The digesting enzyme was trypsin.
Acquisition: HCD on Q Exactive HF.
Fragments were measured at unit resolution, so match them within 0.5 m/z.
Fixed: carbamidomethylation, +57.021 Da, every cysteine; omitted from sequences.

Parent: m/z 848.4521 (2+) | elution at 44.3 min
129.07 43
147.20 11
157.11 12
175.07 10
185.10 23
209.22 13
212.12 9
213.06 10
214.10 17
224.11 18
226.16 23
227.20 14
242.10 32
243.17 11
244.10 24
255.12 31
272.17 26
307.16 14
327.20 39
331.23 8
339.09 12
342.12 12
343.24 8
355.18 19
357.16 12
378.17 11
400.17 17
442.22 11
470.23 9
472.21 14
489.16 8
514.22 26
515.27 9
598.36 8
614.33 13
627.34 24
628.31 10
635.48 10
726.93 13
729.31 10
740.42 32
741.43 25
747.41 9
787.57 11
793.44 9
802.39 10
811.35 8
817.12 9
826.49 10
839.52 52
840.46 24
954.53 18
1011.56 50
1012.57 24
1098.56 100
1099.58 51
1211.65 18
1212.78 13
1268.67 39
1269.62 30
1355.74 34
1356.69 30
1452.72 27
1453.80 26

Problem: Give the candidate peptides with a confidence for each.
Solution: KDPSGLSGDVLINGAPR (99%)

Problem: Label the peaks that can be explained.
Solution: 157.11 [y1-18], 175.07 [y1], 226.16 [b2-18], 244.10 [b2], 255.12 [y2-17], 272.17 [y2], 343.24 [y3], 400.17 [y4], 514.22 [y5], 515.27 [y5 M+1], 598.36 [b6], 627.34 [y6], 628.31 [y6 M+1], 726.93 [y15^2], 740.42 [y7], 954.53 [y9], 1011.56 [y10], 1012.57 [y10 M+1], 1098.56 [y11], 1099.58 [y11 M+1], 1211.65 [y12], 1212.78 [y12 M+1], 1268.67 [y13], 1269.62 [y13 M+1], 1355.74 [y14], 1356.69 [y14 M+1], 1452.72 [y15], 1453.80 [y15 M+1]

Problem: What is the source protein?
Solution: Broad substrate specificity ATP-binding cassette transporter ABCG2 (ABCG2, Q9UNQ0), residues 97 to 113.

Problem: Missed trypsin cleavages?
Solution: The chain stayed uncut after K1, which makes 1.

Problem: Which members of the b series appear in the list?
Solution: b2 and b6.